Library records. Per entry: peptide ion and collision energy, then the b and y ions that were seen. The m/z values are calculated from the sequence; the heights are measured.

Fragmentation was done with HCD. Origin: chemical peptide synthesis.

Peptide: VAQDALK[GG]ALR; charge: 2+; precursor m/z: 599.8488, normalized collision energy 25
<pre>
171.1128 ... 27 = b2
175.1190 ... 34 = y1
288.2030 ... 22 = y2
299.1714 ... 28 = b3
359.2401 ... 50 = y3
414.1983 ... 21 = b4
485.2354 ... 14 = b5
514.7960 ... 96 = y8++
550.3146 ... 100 = y9++
598.3195 ... 13 = b6
601.3780 ... 63 = y4
714.4621 ... 56 = y5
785.4992 ... 49 = y6
840.4574 ... 18 = b7
900.5261 ... 100 = y7
911.4945 ... 11 = b8
1024.5786 ... 19 = b9
1028.5847 ... 50 = y8
1099.6218 ... 10 = y9
</pre>

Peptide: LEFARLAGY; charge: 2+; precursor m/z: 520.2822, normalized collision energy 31
<pre>
182.0812 ... 12 = y1
239.1026 ... 14 = y2
243.1339 ... 41 = b2
310.1397 ... 2 = y3
390.2024 ... 2 = b3
399.2189 ... 4 = y7++
579.3250 ... 6 = y5
617.3406 ... 4 = b5
650.3621 ... 19 = y6
730.4246 ... 3 = b6
797.4304 ... 100 = y7
801.4617 ... 10 = b7
858.4832 ... 7 = b8
926.4730 ... 22 = y8
</pre>

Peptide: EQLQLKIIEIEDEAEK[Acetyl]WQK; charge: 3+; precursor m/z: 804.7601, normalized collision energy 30
<pre>
147.1128 ... 41 = y1
258.1085 ... 46 = b2
275.1714 ... 25 = y2
371.1925 ... 26 = b3
461.2507 ... 73 = y3
499.2511 ... 7 = b4
538.2563 ... 4 = y8++
548.3240 ... 9 = b9++
604.8661 ... 5 = b10++
612.3351 ... 24 = b5
631.3562 ... 70 = y4
760.3988 ... 80 = y5
831.4359 ... 95 = y6
853.5142 ... 33 = b7
957.5146 ... 7 = y15++
960.4785 ... 49 = y7
966.5983 ... 23 = b8
1021.5439 ... 5 = y16++
1075.5055 ... 100 = y8
1078.0859 ... 21 = y17++
1095.6409 ... 57 = b9
1204.5481 ... 65 = y9
1317.6321 ... 17 = y10
1446.6747 ... 6 = y11
</pre>

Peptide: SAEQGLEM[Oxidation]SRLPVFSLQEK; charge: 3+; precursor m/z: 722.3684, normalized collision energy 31
<pre>
147.1128 ... 26 = y1
159.0764 ... 52 = b2
276.1554 ... 12 = y2
288.1190 ... 20 = b3
404.2140 ... 8 = y3
416.1776 ... 3 = b4
473.1991 ... 3 = b5
474.2635 ... 6 = y8++
517.2980 ... 9 = y4
553.2507 ... 4 = b10++
604.3301 ... 15 = y5
652.3721 ... 15 = y11++
725.8898 ... 16 = y12++
751.3985 ... 31 = y6
781.3876 ... 5 = b14++
790.4111 ... 38 = y13++
846.9531 ... 17 = y14++
850.4669 ... 6 = y7
875.4638 ... 100 = y15++
939.4931 ... 34 = y16++
945.4749 ... 4 = b17++
947.5197 ... 25 = y8
1004.0144 ... 25 = y17++
1039.5330 ... 3 = y18++
</pre>

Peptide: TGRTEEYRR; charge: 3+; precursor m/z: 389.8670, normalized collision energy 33
<pre>
158.0924 ... 5 = b3++
159.0764 ... 3 = b2
166.1137 ... 2 = y2++
175.1190 ... 45 = y1
247.6453 ... 100 = y3++
273.1375 ... 2 = b5++
312.1666 ... 13 = y4++
315.1775 ... 7 = b3
331.2201 ... 1 = y2
376.6879 ... 5 = y5++
416.2252 ... 6 = b4
427.2118 ... 28 = y6++
497.2411 ... 5 = b8++
545.2678 ... 21 = b5
674.3104 ... 28 = b6
837.3737 ... 3 = b7
</pre>

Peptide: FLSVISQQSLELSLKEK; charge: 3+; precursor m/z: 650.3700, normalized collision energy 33
<pre>
147.1128 ... 57 = y1
261.1598 ... 97 = b2
276.1554 ... 28 = y2
348.1918 ... 35 = b3
404.2504 ... 45 = y3
517.3344 ... 25 = y4
560.3442 ... 8 = b5
587.8375 ... 6 = y10++
604.3665 ... 65 = y5
651.8668 ... 8 = y11++
695.3828 ... 98 = y12++
717.4505 ... 55 = y6
751.9249 ... 95 = y13++
801.4590 ... 9 = y14++
844.9751 ... 89 = y15++
846.4931 ... 89 = y7
901.5171 ... 18 = y16++
901.9985 ... 17 = b16++
959.5771 ... 40 = y8
1046.6093 ... 100 = y9
1174.6677 ... 52 = y10
1302.7263 ... 20 = y11
1389.7584 ... 77 = y12
1502.8424 ... 9 = y13
</pre>

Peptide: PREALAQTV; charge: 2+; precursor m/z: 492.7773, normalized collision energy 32
<pre>
118.0863 ... 17 = y1
219.1339 ... 50 = y2
227.6241 ... 2 = b4++
254.1611 ... 7 = b2
284.1661 ... 17 = b5++
319.6847 ... 12 = b6++
347.1925 ... 1 = y3
383.7140 ... 12 = b7++
434.2378 ... 8 = b8++
454.2408 ... 17 = b4
567.3250 ... 58 = b5
638.3621 ... 100 = b6
766.4206 ... 91 = b7
867.4683 ... 11 = b8
</pre>

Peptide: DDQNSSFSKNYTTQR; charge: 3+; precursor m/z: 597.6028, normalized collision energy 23
<pre>
175.1190 ... 2 = y1
231.0612 ... 31 = b2
253.1401 ... 3 = y4++
303.1775 ... 3 = y2
334.6718 ... 4 = y5++
359.1198 ... 15 = b3
391.6932 ... 2 = y6++
404.2252 ... 18 = y3
455.7407 ... 7 = y7++
473.1627 ... 9 = b4
499.2567 ... 17 = y8++
505.2729 ... 53 = y4
560.1947 ... 6 = b5
562.2361 ... 8 = b10++
572.7909 ... 18 = y9++
616.3069 ... 36 = y10++
643.7678 ... 9 = b11++
659.8229 ... 61 = y11++
668.3362 ... 15 = y5
694.2917 ... 3 = b12++
716.8444 ... 100 = y12++
780.8737 ... 51 = y13++
782.3792 ... 15 = y6
838.3871 ... 2 = y14++
1009.4221 ... 2 = b9
1123.4651 ... 5 = b10
</pre>

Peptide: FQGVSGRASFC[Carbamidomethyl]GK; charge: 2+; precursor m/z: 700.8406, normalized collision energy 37
<pre>
147.1128 ... 12 = y1
204.1343 ... 22 = y2
276.1343 ... 33 = b2
333.1557 ... 28 = b3
364.1649 ... 19 = y3
485.2322 ... 2 = y9++
511.2333 ... 7 = y4
534.7664 ... 2 = y10++
563.2771 ... 10 = y11++
598.2654 ... 3 = y5
627.3064 ... 11 = y12++
669.3025 ... 5 = y6
732.3787 ... 3 = b7
882.4250 ... 12 = y8
890.4479 ... 6 = b9
969.4571 ... 50 = y9
1037.5164 ... 5 = b10
1068.5255 ... 10 = y10
1125.5470 ... 100 = y11
1197.5470 ... 3 = b11
1253.6056 ... 5 = y12
1254.5684 ... 4 = b12
</pre>

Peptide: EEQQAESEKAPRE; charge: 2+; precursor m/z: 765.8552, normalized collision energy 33
<pre>
259.0925 ... 12 = b2
304.1616 ... 2 = y2
387.1510 ... 20 = b3
401.2143 ... 80 = y3
472.2514 ... 70 = y4
508.7540 ... 11 = y9++
515.2096 ... 11 = b4
572.7833 ... 14 = y10++
586.2467 ... 16 = b5
600.3464 ... 44 = y5
636.8126 ... 36 = y11++
692.3286 ... 20 = b12++
701.3339 ... 26 = y12++
715.2893 ... 8 = b6
729.3890 ... 21 = y6
802.3214 ... 4 = b7
816.4210 ... 73 = y7
931.3640 ... 3 = b8
945.4636 ... 79 = y8
1016.5007 ... 100 = y9
1059.4589 ... 3 = b9
1130.4960 ... 17 = b10
1144.5593 ... 42 = y10
1272.6179 ... 10 = y11
</pre>

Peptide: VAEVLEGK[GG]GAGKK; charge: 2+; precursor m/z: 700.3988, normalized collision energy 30
<pre>
147.1128 ... 10 = y1
171.1128 ... 43 = b2
275.2078 ... 3 = y2
300.1554 ... 91 = b3
332.2292 ... 10 = y3
399.2238 ... 31 = b4
403.2664 ... 4 = y4
444.7485 ... 3 = y8++
460.2878 ... 21 = y5
501.2906 ... 16 = y9++
512.3079 ... 11 = b5
550.8248 ... 27 = y10++
615.3461 ... 39 = y11++
641.3505 ... 6 = b6
650.8646 ... 49 = y12++
698.3719 ... 3 = b7
702.4257 ... 9 = y6
759.4471 ... 71 = y7
888.4897 ... 84 = y8
940.5098 ... 4 = b8
1001.5738 ... 100 = y9
1068.5684 ... 6 = b10
1100.6422 ... 27 = y10
1229.6848 ... 17 = y11
1300.7219 ... 2 = y12
</pre>

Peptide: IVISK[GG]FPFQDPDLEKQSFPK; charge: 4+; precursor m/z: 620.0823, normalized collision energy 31
<pre>
147.1128 ... 3 = y1
213.1598 ... 48 = b2
244.1656 ... 23 = y2
326.2438 ... 2 = b3
367.7134 ... 1 = y6++
432.2347 ... 1 = y7++
488.7767 ... 6 = y8++
546.2902 ... 2 = y9++
559.2824 ... 9 = y14+++
594.8166 ... 50 = y10++
606.3246 ... 4 = y5
608.3052 ... 3 = y15+++
652.3301 ... 8 = y11++
689.0178 ... 8 = y16+++
716.3594 ... 11 = y12++
718.0285 ... 22 = y17+++
734.4196 ... 6 = y6
745.3879 ... 1 = b18+++
755.7232 ... 23 = y18+++
788.7460 ... 2 = y19+++
789.8936 ... 12 = y13++
802.4822 ... 3 = b6
838.4199 ... 100 = y14++
863.4622 ... 6 = y7
911.9542 ... 48 = y15++
976.5462 ... 4 = y8
1033.0231 ... 4 = y16++
1076.5391 ... 8 = y17++
1091.5731 ... 2 = y9
1188.6259 ... 15 = y10
1303.6528 ... 4 = y11
1431.7114 ... 2 = y12
</pre>

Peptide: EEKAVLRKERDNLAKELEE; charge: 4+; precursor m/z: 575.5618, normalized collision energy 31
<pre>
148.0604 ... 100 = y1
259.0925 ... 100 = b2
614.6742 ... 40 = y15+++
638.3532 ... 100 = y16+++
675.0480 ... 20 = b17+++
681.0515 ... 80 = y17+++
</pre>

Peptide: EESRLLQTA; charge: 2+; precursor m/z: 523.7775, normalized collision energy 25
<pre>
191.1026 ... 91 = y2
259.0925 ... 9 = b2
319.1612 ... 14 = y3
428.7298 ... 19 = b7++
479.2536 ... 34 = b8++
502.2256 ... 4 = b4
615.3097 ... 7 = b5
728.3937 ... 41 = b6
788.4625 ... 21 = y7
856.4523 ... 100 = b7
957.5000 ... 5 = b8
</pre>